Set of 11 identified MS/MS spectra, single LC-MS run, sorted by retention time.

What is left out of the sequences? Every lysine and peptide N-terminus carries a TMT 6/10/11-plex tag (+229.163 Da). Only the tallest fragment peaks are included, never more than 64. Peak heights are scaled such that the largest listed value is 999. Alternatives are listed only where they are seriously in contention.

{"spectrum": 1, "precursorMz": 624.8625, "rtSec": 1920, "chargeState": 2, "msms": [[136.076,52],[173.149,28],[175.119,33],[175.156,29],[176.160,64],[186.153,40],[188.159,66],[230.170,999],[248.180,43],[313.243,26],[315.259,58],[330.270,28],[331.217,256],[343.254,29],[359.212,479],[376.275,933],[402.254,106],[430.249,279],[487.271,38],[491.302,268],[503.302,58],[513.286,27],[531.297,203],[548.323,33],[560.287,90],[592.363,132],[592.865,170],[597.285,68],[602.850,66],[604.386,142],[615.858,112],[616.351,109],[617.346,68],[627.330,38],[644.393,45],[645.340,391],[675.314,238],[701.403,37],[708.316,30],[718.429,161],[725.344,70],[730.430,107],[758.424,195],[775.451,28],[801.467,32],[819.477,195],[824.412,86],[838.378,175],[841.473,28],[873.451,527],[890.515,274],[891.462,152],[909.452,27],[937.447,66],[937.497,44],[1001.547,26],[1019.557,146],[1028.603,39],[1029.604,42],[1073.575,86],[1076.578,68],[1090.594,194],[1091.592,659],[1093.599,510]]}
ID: EATNIDK (confident, 99%)
Modified residues: only the fixed ones
Protein: Mitochondrial proton/calcium exchanger protein (Letm1, P91927)
Peak identities:
376.275: y1
491.302: y2
604.386: y3
718.429: y4
819.477: y5
890.515: y6
359.212: b1
430.249: b2
531.297: b3
645.340: b4
758.424: b5
873.451: b6
701.403: y4-17
801.467: y5-18
513.286: b3-18
627.330: b4-18
331.217: a1
402.254: a2
503.302: a3
617.346: a4
730.430: a5
615.858: parent-18^2
616.351: parent-17^2
230.170: intact tag
Further peaks fit a co-eluting peptide: TNDDYVIVQGNHNR, 3+, precursor 625.32. Ions: y1 175.119, b3 560.287, y5 597.285, b4 675.314, y6 725.344, y7 824.412, b5 838.378, b6 937.447, y8 937.497

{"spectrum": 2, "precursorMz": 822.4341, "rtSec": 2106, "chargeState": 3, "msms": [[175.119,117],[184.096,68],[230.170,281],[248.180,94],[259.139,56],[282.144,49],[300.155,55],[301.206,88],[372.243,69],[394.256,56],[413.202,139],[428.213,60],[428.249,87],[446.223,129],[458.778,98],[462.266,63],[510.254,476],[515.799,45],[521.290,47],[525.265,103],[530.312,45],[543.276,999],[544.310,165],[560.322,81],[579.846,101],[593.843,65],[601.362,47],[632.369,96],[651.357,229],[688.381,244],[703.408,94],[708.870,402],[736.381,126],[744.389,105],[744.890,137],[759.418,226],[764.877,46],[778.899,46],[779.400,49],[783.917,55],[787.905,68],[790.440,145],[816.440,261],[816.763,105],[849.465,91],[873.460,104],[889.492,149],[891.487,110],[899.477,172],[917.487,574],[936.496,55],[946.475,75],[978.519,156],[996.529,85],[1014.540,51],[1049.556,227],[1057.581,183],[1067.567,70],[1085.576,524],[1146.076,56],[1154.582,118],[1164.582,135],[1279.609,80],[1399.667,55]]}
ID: AKEEGGGVDDASTSAGISVTR (confident, 99%)
Modified residues: only the fixed ones
Peak identities:
175.119: y1
462.266: y4
632.369: y6
703.408: y7
790.440: y8
891.487: y9
978.519: y10
1049.556: y11
1164.582: y12
1279.609: y13
301.206: b1
394.256: b3^2
458.778: b4^2
515.799: b6^2
544.310: b7^2
593.843: b8^2
651.357: b9^2
708.870: b10^2
744.389: b11^2
787.905: b12^2
259.139: y2-17
778.899: b12-18^2
816.763: parent-17^3
230.170: intact tag
744.890: b11^2 M+1
779.400: b12-18^2 M+1

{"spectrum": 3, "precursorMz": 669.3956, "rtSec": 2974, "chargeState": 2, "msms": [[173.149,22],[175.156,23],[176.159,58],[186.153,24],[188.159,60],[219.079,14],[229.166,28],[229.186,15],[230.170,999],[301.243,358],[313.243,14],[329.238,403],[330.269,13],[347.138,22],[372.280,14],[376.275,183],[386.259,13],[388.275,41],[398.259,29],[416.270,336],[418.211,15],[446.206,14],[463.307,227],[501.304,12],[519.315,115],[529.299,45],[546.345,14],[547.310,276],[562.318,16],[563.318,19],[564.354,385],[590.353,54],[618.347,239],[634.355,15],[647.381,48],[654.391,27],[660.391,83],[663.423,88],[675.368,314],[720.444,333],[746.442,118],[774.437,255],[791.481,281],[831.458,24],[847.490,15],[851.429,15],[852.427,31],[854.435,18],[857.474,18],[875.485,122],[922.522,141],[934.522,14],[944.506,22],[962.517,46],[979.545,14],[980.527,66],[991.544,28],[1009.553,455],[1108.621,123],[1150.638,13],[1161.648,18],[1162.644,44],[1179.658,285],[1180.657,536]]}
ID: VSMAGVTSK (confident, 99%)
Modified residues: only the fixed ones
Peak identities:
376.275: y1
463.307: y2
564.354: y3
663.423: y4
720.444: y5
791.481: y6
922.522: y7
1009.553: y8
329.238: b1
416.270: b2
547.310: b3
618.347: b4
675.368: b5
774.437: b6
875.485: b7
962.517: b8
546.345: y3-18
991.544: y8-18
398.259: b2-18
529.299: b3-18
857.474: b7-18
944.506: b8-18
301.243: a1
388.275: a2
519.315: a3
590.353: a4
746.442: a6
847.490: a7
934.522: a8
660.391: parent-18^2
219.079: int SM
347.138: int SMAG
230.170: intact tag

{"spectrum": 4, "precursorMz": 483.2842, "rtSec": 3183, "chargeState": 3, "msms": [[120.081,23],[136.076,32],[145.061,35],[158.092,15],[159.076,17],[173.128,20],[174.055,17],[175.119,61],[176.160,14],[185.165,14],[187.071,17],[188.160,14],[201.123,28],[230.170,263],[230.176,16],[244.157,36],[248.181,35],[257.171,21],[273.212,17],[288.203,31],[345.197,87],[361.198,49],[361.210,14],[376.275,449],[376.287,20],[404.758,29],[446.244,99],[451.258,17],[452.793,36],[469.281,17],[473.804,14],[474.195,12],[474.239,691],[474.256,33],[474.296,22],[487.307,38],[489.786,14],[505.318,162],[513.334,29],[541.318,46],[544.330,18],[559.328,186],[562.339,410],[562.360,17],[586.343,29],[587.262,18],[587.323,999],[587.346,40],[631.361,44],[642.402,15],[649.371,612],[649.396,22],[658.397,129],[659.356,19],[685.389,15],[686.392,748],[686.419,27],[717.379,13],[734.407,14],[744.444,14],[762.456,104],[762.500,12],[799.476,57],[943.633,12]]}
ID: DEIVISGEK (confident, 99%)
Modified residues: only the fixed ones
Protein: Drosophila dodeca-satellite protein 1 (Dp1, Q9U982)
Peak identities:
376.275: y1
505.318: y2
562.339: y3
649.371: y4
762.456: y5
345.197: b1
474.239: b2
587.323: b3
686.392: b4
799.476: b5
487.307: y2-18
244.157: y2-18^2
544.330: y3-18
631.361: y4-18
744.444: y5-18
446.244: a2
559.328: a3
658.397: a4
145.061: int SG
159.076: int GE-28
173.128: int IS-28
187.071: int GE
201.123: int IS
230.170: intact tag

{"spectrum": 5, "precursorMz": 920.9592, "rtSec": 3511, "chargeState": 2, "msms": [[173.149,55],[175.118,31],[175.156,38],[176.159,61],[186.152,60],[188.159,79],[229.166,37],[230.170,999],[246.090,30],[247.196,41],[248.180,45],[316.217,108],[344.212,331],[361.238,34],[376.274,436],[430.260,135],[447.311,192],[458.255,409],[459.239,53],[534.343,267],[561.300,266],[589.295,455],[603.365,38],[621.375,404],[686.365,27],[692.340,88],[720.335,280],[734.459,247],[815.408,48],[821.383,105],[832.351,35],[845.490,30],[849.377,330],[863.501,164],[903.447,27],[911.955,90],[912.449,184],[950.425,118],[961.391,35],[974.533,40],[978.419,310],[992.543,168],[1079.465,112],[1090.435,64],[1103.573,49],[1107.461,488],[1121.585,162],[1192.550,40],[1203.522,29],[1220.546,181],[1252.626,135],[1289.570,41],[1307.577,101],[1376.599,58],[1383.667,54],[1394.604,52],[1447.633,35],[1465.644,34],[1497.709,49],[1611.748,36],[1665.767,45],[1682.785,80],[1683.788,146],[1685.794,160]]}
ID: NNMMEEELSSAK (confident, 99%)
Modified residues: only the fixed ones
Protein: Liprin-alpha, isoform E (Liprin-alpha, M9PCD4)
Peak identities:
376.274: y1
447.311: y2
534.343: y3
621.375: y4
734.459: y5
863.501: y6
992.543: y7
1121.585: y8
561.300: y8^2
1252.626: y9
1383.667: y10
692.340: y10^2
1497.709: y11
344.212: b1
458.255: b2
589.295: b3
720.335: b4
849.377: b5
978.419: b6
1107.461: b7
1220.546: b8
1307.577: b9
1394.604: b10
1465.644: b11
603.365: y4-18
845.490: y6-18
974.533: y7-18
1103.573: y8-18
832.351: b5-17
961.391: b6-17
1090.435: b7-17
1203.522: b8-17
1289.570: b9-18
1376.599: b10-18
1447.633: b11-18
316.217: a1
430.260: a2
821.383: a5
950.425: a6
1079.465: a7
1192.550: a8
911.955: parent-18^2
912.449: parent-17^2
246.090: int NM
230.170: intact tag

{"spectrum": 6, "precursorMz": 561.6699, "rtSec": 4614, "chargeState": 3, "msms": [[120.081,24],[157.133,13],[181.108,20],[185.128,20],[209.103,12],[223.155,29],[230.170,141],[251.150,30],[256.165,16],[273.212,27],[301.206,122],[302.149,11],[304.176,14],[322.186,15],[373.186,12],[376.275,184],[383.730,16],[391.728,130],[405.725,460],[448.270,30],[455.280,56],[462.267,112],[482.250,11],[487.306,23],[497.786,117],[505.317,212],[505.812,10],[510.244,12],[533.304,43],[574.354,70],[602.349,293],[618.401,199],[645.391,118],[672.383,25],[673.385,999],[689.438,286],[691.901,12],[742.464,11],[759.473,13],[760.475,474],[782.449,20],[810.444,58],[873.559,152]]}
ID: APGFAHLAALEK (confident, 99%)
Modified residues: only the fixed ones
Protein: Complex I-49kD (ND-49, Q9V4E0)
Peak identities:
376.275: y1
505.317: y2
618.401: y3
689.438: y4
760.475: y5
873.559: y6
505.812: y7^2
691.901: y11^2
301.206: b1
455.280: b3
602.349: b4
673.385: b5
810.444: b6
405.725: b6^2
462.267: b7^2
497.786: b8^2
533.304: b9^2
487.306: y2-18
742.464: y5-18
273.212: a1
574.354: a4
645.391: a5
782.449: a6
157.133: int LA-28
181.108: int AH-28
185.128: int LA
209.103: int AH
223.155: int HL-28
251.150: int HL
256.165: int LAA
302.149: int PGF
322.186: int AHL
373.186: int PGFA
510.244: int PGFAH
120.081: immonium F
230.170: intact tag

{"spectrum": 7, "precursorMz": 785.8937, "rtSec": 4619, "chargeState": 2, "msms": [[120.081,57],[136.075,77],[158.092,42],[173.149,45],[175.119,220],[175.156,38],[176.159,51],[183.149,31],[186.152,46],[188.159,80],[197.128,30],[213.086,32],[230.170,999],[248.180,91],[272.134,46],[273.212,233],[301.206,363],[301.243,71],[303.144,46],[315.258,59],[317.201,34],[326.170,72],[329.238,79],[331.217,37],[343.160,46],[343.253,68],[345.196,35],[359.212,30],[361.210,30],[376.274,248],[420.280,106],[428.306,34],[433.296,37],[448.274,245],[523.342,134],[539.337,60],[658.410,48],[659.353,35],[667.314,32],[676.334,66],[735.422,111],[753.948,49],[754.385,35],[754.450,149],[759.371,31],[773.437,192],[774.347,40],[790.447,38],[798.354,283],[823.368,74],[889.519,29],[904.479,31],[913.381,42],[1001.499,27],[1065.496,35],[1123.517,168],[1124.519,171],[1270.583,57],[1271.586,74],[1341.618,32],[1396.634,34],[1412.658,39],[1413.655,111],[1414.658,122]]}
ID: AFPLDMSQYNR (confident, 99%)
Modified residues: only the fixed ones
Protein: SD01848p (CPT2, Q8MQY1)
Peak identities:
175.119: y1
667.314: y5
798.354: y6
913.381: y7
1123.517: y9
1270.583: y10
301.206: b1
448.274: b2
658.410: b4
773.437: b5
904.479: b6
158.092: y1-17
272.134: y2-17
273.212: a1
420.280: a2
326.170: int PLD
120.081: immonium F
136.075: immonium Y
230.170: intact tag
1124.519: y9 M+1
1271.586: y10 M+1

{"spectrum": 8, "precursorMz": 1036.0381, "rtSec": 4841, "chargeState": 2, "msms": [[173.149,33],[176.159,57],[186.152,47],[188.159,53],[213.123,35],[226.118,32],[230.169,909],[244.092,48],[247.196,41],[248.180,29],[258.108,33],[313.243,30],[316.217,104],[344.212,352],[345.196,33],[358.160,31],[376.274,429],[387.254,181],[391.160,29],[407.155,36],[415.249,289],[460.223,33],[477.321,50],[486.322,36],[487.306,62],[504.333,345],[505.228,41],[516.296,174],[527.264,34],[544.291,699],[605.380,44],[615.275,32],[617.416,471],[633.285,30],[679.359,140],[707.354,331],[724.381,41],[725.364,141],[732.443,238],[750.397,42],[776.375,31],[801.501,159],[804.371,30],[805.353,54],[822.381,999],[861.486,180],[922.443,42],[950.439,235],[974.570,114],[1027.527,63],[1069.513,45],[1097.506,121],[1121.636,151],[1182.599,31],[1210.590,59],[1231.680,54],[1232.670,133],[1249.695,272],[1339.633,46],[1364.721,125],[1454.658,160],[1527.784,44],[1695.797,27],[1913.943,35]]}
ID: NAEYDQFLEDIQK (confident, 99%)
Modified residues: only the fixed ones
Protein: Cofilin/actin-depolymerizing factor homolog (tsr, P45594)
Peak identities:
376.274: y1
504.333: y2
617.416: y3
732.443: y4
861.486: y5
974.570: y6
1121.636: y7
1249.695: y8
1364.721: y9
1527.784: y10
344.212: b1
415.249: b2
544.291: b3
707.354: b4
822.381: b5
950.439: b6
1097.506: b7
1210.590: b8
1339.633: b9
1454.658: b10
1695.797: b12
486.322: y2-18
487.306: y2-17
1231.680: y8-18
1232.670: y8-17
527.264: b3-17
804.371: b5-18
805.353: b5-17
316.217: a1
387.254: a2
516.296: a3
679.359: a4
922.443: a6
1069.513: a7
1182.599: a8
1027.527: parent-17^2
244.092: int DQ
358.160: int LED
391.160: int DQF
407.155: int YDQ
505.228: int FLED
230.169: intact tag

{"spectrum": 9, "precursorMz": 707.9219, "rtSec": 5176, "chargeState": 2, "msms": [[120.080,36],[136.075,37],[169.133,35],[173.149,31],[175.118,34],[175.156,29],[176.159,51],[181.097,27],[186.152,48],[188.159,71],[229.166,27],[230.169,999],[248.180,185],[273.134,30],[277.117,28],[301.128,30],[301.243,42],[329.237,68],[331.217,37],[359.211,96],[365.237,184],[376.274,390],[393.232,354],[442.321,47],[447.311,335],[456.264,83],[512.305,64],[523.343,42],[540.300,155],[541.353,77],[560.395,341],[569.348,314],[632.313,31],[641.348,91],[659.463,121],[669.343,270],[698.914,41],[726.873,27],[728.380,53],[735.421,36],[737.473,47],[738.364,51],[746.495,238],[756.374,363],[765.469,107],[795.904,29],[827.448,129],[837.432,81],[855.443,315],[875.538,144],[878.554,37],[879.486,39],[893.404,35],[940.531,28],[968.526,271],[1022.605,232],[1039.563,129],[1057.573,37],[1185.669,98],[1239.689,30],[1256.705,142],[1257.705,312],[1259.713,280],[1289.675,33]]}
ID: YFESVLAK (confident, 99%)
Modified residues: only the fixed ones
Peak identities:
376.274: y1
447.311: y2
560.395: y3
659.463: y4
746.495: y5
875.538: y6
1022.605: y7
393.232: b1
540.300: b2
669.343: b3
756.374: b4
855.443: b5
968.526: b6
1039.563: b7
738.364: b4-18
837.432: b5-18
365.237: a1
512.305: a2
641.348: a3
728.380: a4
827.448: a5
940.531: a6
698.914: parent-18^2
277.117: int FE
120.080: immonium F
136.075: immonium Y
230.169: intact tag

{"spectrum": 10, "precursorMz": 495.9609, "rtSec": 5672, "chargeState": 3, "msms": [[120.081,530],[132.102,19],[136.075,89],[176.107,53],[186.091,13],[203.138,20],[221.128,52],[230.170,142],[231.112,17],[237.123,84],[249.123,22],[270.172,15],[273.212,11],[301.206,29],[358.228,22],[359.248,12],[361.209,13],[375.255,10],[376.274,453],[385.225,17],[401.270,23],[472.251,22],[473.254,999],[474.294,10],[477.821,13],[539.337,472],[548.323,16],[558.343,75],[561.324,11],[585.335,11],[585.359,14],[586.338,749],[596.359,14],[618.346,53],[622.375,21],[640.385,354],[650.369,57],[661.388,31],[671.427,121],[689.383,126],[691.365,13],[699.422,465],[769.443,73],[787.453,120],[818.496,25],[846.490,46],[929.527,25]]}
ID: AGDLLFTYK (confident, 99%)
Modified residues: only the fixed ones
Peak identities:
376.274: y1
539.337: y2
270.172: y2^2
640.385: y3
787.453: y4
301.206: b1
358.228: b2
473.254: b3
586.338: b4
699.422: b5
846.490: b6
359.248: y1-17
622.375: y3-18
769.443: y4-18
385.225: y4-18^2
929.527: b7-18
273.212: a1
558.343: a4
671.427: a5
818.496: a6
221.128: int FT-28
231.112: int FT-18
249.123: int FT
120.081: immonium F
136.075: immonium Y
230.170: intact tag

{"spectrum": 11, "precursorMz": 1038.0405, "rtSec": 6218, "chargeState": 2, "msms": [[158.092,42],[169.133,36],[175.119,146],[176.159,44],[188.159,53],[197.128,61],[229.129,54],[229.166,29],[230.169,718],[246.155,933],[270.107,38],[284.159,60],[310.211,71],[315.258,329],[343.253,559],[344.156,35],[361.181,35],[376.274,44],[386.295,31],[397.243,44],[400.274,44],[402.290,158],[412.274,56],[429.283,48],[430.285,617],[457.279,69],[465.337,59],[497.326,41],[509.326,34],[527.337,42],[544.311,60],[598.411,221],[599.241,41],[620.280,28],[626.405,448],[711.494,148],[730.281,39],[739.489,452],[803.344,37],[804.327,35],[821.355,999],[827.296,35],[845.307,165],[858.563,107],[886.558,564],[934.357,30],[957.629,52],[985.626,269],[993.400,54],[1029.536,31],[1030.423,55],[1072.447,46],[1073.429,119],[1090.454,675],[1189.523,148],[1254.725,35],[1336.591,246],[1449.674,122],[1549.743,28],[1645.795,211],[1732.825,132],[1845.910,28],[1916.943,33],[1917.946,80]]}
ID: LSPVIFVPGDGGSQMDAR (confident, 99%)
Modified residues: only the fixed ones
Peak identities:
175.119: y1
246.155: y2
361.181: y3
620.280: y5
821.355: y8
993.400: y10
1090.454: y11
1189.523: y12
1336.591: y13
1449.674: y14
1645.795: y16
1732.825: y17
343.253: b1
430.285: b2
527.337: b3
626.405: b4
739.489: b5
886.558: b6
985.626: b7
1254.725: b10
158.092: y1-17
229.129: y2-17
344.156: y3-17
803.344: y8-18
804.327: y8-17
1072.447: y11-18
1073.429: y11-17
412.274: b2-18
509.326: b3-18
315.258: a1
402.290: a2
598.411: a4
711.494: a5
858.563: a6
957.629: a7
1029.536: parent-17^2
169.133: int PV-28
197.128: int PV
270.107: int PGD
284.159: int SPV
310.211: int PVI
397.243: int SPVI
457.279: int PVIF
230.169: intact tag

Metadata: Taxonomy: Drosophila melanogaster. Sample conditions: run type: fraction series; strain: w1118; material: thorax (skeletal muscle), male; mixed conditions: age 1 week and 8 weeks; fraction: 4. Proteolysis was carried out with trypsin. How were the spectra acquired? On Orbitrap Fusion, using HCD.